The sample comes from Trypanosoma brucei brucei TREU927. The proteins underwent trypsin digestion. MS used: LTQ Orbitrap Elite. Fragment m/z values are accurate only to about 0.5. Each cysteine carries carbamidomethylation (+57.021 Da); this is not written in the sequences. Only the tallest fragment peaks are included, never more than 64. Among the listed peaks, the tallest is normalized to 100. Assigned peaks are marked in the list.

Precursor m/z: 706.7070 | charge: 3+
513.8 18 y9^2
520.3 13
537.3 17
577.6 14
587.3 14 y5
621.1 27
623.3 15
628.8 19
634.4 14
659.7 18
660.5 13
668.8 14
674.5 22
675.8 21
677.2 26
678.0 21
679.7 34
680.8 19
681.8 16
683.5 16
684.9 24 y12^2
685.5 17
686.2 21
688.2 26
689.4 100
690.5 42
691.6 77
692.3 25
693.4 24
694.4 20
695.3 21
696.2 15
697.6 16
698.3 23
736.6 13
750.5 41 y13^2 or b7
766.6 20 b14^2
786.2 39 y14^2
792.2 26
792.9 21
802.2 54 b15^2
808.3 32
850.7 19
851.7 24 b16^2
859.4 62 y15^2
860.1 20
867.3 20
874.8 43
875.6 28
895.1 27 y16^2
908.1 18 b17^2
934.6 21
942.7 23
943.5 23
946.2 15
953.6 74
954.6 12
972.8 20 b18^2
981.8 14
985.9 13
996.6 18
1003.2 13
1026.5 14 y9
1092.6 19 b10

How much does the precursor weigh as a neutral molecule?
It is 2117.099 Da, since (m/z − 1.00728) × 3 gives that value.

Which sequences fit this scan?
DTLAFAMDRAPTLQAVLER
Chance of being right: 0.99

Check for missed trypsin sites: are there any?
1, after R9.

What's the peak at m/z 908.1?
m/z 908.1 is labelled b17^2, which refers to the first 17 residues (DTLAFAMDRAPTLQAVL), charge 2+.